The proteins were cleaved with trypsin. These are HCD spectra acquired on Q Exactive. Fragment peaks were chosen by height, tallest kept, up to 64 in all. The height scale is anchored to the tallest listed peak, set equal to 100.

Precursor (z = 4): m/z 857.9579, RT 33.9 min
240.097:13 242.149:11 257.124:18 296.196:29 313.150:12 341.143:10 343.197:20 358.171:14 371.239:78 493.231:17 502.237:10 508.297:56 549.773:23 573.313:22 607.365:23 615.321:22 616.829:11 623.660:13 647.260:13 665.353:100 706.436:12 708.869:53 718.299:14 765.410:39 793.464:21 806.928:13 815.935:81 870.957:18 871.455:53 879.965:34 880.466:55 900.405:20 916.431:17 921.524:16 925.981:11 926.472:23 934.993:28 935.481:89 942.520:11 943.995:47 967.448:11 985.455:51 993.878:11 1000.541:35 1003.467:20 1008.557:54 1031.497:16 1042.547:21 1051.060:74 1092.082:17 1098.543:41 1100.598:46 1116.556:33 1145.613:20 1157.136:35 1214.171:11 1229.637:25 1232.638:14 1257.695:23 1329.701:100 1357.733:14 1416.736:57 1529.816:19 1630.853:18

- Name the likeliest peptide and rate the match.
  VVSGSGTQEASILVTIQQTLSPSHSQSVVHPVR, probability 99%

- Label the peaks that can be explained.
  {"1329.70": "y12", "665.35": "y12^2", "935.48": "y17-NH3^2", "815.94": "y15^2", "371.24": "y3", "1051.06": "y19^2", "1416.74": "y13", "508.30": "y4", "880.47": "y16^2+i", "1008.56": "y9", "708.87": "y13^2", "871.46": "y16-NH3^2", "985.46": "b11-H2O", "944.00": "y17^2", "1100.60": "y20^2", "1098.54": "b12-H2O", "765.41": "y14^2", "1000.54": "y18^2", "1157.14": "y21^2", "879.97": "y16^2", "1116.56": "b12", "934.99": "y17-H2O^2", "1229.64": "b13", "607.37": "y5", "573.31": "y10^2", "793.46": "y7", "1042.55": "y19-NH3^2", "343.20": "b4", "1145.61": "y10", "1003.47": "b11", "1529.82": "y14", "1630.85": "y15", "870.96": "y16-H2O^2", "257.12": "internal QQ", "916.43": "b10", "1092.08": "y20-NH3^2", "921.52": "y8", "1232.64": "y11", "358.17": "internal QQT", "806.93": "y15-H2O^2", "706.44": "y6", "242.15": "internal IQ", "616.83": "y11^2"}